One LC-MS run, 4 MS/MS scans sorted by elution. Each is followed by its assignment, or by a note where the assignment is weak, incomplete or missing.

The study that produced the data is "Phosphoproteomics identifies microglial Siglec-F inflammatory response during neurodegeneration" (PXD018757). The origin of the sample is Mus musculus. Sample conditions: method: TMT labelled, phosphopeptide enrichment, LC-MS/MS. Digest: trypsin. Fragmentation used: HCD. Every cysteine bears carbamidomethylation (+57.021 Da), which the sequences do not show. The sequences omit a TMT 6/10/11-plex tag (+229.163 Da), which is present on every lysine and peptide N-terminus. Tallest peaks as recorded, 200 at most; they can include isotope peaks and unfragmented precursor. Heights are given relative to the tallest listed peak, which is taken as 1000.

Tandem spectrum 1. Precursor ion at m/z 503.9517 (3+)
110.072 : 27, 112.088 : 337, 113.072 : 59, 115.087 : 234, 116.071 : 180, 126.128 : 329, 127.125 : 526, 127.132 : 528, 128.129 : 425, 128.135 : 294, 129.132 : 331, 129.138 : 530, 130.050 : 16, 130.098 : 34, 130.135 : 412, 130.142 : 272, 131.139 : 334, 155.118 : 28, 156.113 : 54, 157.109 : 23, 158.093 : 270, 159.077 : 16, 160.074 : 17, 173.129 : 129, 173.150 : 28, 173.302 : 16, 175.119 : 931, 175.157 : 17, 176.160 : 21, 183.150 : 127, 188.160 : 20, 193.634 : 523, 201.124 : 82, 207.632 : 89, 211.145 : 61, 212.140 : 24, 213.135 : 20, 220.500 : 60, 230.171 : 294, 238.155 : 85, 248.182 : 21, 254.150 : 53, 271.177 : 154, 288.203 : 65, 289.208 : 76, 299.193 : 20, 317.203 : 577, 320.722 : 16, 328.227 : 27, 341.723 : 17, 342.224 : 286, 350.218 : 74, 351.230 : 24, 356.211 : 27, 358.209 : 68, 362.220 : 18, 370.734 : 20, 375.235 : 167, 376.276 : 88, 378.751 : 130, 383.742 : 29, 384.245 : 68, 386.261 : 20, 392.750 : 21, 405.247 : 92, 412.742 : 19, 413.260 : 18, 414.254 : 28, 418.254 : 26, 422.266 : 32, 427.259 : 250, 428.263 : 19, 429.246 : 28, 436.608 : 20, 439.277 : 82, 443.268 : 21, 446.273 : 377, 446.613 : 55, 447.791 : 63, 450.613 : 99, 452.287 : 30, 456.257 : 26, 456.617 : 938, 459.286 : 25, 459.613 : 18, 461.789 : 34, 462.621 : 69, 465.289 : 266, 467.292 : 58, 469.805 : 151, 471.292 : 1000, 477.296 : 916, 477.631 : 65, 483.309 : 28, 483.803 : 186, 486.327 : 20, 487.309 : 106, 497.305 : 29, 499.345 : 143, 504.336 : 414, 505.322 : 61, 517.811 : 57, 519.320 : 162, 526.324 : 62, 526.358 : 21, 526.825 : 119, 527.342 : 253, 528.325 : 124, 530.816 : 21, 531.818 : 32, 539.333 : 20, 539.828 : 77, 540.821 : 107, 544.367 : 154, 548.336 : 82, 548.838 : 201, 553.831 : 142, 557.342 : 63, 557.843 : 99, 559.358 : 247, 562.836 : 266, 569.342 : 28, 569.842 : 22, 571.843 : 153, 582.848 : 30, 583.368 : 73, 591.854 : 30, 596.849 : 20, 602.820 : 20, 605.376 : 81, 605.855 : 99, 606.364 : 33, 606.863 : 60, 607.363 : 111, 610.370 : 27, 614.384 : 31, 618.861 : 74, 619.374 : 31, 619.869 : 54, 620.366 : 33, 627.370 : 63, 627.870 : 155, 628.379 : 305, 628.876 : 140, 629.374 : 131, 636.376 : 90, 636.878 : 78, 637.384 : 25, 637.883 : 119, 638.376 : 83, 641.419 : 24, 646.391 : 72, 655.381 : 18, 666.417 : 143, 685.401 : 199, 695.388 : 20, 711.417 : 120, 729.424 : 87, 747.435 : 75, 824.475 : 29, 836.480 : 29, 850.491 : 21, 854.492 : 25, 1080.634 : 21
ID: SPLRT[Phospho]SLASLR, probability 70%; SPLRTS[Phospho]LASLR, probability 25%
Interpreted peaks, taking the likeliest candidate: 112.088 -> R-17 immonium | 126.128 -> tag reporter | 127.125 -> tag reporter | 127.132 -> tag reporter | 128.129 -> tag reporter | 128.135 -> tag reporter | 129.132 -> tag reporter | 129.138 -> tag reporter | 130.135 -> tag reporter | 130.142 -> tag reporter | 131.139 -> tag reporter | 157.109 -> y1-18 | 158.093 -> y1-17 | 159.077 -> int AS | 173.129 -> int SL-28 | 175.119 -> y1 | 183.150 -> int PL-28 | 201.124 -> int SL | 211.145 -> int PL | 230.171 -> cleaved tag | 271.177 -> y2-17 | 288.203 -> y2 | 289.208 -> a1 | 317.203 -> b1 | 342.224 -> b4^2+ | 358.209 -> y3-17 | 375.235 -> y3 | 383.742 -> b5-98^2+ | 386.261 -> a2 | 414.254 -> b2 | 427.259 -> b6-98^2+ | 428.263 -> y4-18 | 429.246 -> y4-17 | 443.268 -> y8-98^2+ | 446.273 -> y4 | 471.292 -> prec-98^3+ | 483.803 -> b7-98^2+ | 499.345 -> a3 | 519.320 -> b8-98^2+ | 527.342 -> b3 | 548.336 -> y10-98^2+ | 559.358 -> y5 | 562.836 -> b9-98^2+ | 602.820 -> b9-18^2+ | 619.374 -> b10-98^2+ | 628.379 -> y6-18 | 646.391 -> y6 | 666.417 -> b4-17 | 729.424 -> y7-98

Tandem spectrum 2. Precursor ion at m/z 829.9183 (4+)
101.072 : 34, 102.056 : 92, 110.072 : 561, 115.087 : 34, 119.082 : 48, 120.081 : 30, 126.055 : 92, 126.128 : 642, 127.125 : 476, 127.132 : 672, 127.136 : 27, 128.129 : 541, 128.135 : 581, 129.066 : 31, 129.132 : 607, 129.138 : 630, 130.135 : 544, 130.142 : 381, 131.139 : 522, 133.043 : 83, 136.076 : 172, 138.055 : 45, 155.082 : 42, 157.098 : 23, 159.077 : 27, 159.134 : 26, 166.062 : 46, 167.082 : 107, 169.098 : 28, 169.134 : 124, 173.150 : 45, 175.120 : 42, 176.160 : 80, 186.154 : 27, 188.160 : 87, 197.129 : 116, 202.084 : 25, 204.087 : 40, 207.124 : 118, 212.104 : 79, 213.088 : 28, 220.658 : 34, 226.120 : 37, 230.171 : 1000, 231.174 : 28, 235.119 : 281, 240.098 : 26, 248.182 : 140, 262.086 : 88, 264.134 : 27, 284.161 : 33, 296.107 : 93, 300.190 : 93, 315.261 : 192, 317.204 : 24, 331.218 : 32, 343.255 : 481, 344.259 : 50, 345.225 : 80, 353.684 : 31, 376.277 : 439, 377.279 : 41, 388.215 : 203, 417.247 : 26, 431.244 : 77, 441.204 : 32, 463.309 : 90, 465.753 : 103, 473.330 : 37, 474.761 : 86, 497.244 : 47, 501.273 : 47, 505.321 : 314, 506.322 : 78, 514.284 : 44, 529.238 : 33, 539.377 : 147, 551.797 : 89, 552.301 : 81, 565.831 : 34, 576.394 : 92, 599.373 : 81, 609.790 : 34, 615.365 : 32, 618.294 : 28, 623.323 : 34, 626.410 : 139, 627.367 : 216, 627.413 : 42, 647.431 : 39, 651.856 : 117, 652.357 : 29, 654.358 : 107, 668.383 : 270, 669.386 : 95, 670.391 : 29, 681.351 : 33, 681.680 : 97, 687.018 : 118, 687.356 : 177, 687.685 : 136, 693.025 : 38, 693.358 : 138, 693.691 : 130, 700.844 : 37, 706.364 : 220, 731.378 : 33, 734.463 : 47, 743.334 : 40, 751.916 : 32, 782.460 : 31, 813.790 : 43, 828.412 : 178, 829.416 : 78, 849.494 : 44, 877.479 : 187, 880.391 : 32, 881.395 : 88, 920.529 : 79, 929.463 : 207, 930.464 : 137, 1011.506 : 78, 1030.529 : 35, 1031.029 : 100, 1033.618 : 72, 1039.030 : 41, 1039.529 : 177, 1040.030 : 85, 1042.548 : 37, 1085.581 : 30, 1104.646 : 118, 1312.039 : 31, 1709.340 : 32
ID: SQS[Phospho]LPHSATVTLSGTSDPHALADSALSK, probability 70%; S[Phospho]QSLPHSATVTLSGTSDPHALADSALSK, probability 20%
Interpreted peaks, taking the likeliest candidate: 101.072 -> Q immonium | 110.072 -> H immonium | 126.128 -> tag reporter | 127.125 -> tag reporter | 127.132 -> tag reporter | 127.136 -> tag reporter | 128.129 -> tag reporter | 128.135 -> tag reporter | 129.132 -> tag reporter | 129.138 -> tag reporter | 130.135 -> tag reporter | 130.142 -> tag reporter | 131.139 -> tag reporter | 230.171 -> cleaved tag | 231.174 -> cleaved tag isotope | 317.204 -> b1 | 376.277 -> y1 | 377.279 -> y1 isotope | 431.244 -> b6-98^2+ | 463.309 -> y2 | 474.761 -> b7-98^2+ | 514.284 -> y13^3+ | 576.394 -> y3 | 609.790 -> b9^2+ | 627.367 -> b4-98 | 647.431 -> y4 | 700.844 -> b11-18^2+ | 734.463 -> y5 | 849.494 -> y6 | 920.529 -> y7 | 1033.618 -> y8 | 1104.646 -> y9

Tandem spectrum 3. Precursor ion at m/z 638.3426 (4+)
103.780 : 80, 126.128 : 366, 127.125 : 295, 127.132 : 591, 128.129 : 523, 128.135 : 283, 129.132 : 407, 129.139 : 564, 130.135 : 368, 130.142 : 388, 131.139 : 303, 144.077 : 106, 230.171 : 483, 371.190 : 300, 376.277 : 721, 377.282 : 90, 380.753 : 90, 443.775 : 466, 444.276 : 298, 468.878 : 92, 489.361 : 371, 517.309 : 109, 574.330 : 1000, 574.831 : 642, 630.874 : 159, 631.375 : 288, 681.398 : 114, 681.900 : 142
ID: KSPDFNLTGSQS[Phospho]NM[Oxidation]LK, probability 50%; KSPDFNLTGS[Phospho]QSNM[Oxidation]LK, probability 35%
Interpreted peaks, taking the likeliest candidate: 126.128 -> tag reporter | 127.125 -> tag reporter | 127.132 -> tag reporter | 128.129 -> tag reporter | 128.135 -> tag reporter | 129.132 -> tag reporter | 129.139 -> tag reporter | 130.135 -> tag reporter | 130.142 -> tag reporter | 131.139 -> tag reporter | 230.171 -> cleaved tag | 376.277 -> y1 | 377.282 -> y1 isotope | 443.775 -> b4^2+ | 444.276 -> b4^2+ isotope | 489.361 -> y2 | 517.309 -> b5^2+ | 574.330 -> b6^2+ | 574.831 -> b6^2+ isotope | 630.874 -> b7^2+ | 681.398 -> b8^2+ | 681.900 -> b8^2+ isotope

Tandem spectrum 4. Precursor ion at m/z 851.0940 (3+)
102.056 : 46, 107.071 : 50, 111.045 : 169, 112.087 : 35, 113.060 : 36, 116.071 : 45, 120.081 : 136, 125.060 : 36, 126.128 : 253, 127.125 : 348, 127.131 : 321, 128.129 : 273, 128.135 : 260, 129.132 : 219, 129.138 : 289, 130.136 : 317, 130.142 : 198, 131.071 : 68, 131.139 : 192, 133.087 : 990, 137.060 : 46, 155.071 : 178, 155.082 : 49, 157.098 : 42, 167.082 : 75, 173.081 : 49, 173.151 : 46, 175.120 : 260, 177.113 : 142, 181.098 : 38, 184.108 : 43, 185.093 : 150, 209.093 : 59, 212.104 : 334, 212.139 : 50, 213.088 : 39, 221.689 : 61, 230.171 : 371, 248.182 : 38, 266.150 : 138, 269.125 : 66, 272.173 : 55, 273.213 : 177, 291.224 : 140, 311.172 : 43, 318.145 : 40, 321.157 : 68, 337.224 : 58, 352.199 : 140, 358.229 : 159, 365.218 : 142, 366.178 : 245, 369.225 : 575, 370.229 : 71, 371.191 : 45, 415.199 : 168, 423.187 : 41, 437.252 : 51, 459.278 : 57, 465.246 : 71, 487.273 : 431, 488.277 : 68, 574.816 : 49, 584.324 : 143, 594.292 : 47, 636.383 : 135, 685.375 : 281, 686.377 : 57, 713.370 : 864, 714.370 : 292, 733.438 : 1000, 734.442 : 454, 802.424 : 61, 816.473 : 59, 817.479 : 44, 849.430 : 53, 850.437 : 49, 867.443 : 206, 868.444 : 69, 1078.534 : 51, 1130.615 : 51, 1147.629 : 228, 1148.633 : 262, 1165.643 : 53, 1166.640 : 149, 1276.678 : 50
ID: QEPEPGPNVEPSFT[Phospho]PPAVPPR, probability 95%
Mods: phosphorylation on T14 | Share of listed intensity explained: 77%
Interpreted peaks: 102.056 -> E immonium | 112.087 -> R-17 immonium | 120.081 -> F immonium | 126.128 -> tag reporter | 127.125 -> tag reporter | 127.131 -> tag reporter | 128.129 -> tag reporter | 128.135 -> tag reporter | 129.132 -> tag reporter | 129.138 -> tag reporter | 130.136 -> tag reporter | 130.142 -> tag reporter | 131.139 -> tag reporter | 155.082 -> int PG | 157.098 -> int PS-28 | 167.082 -> int PS-18 | 175.120 -> y1 | 184.108 -> int PN-28 | 185.093 -> int PS | 212.104 -> int PN | 230.171 -> cleaved tag | 266.150 -> int PPA | 269.125 -> int GPN | 272.173 -> y2 | 311.172 -> int PNV | 352.199 -> y3-17 | 358.229 -> b1 | 365.218 -> int PPAV | 366.178 -> int PGPN | 369.225 -> y3 | 370.229 -> y3 isotope | 459.278 -> a2 | 465.246 -> int PGPNV | 487.273 -> b2 | 488.277 -> b2 isotope | 584.324 -> b3 | 594.292 -> int PGPNVE | 636.383 -> y6 | 685.375 -> a4 | 686.377 -> a4 isotope | 713.370 -> b4 | 714.370 -> b4 isotope | 733.438 -> y7 | 734.442 -> y7 isotope | 816.473 -> y8-98 | 817.479 -> y8-98 isotope | 849.430 -> b6-18 | 850.437 -> b6-18 isotope | 867.443 -> b6 | 868.444 -> b6 isotope | 1078.534 -> b8 | 1147.629 -> y11-98 | 1148.633 -> y11-98 isotope | 1276.678 -> y12-98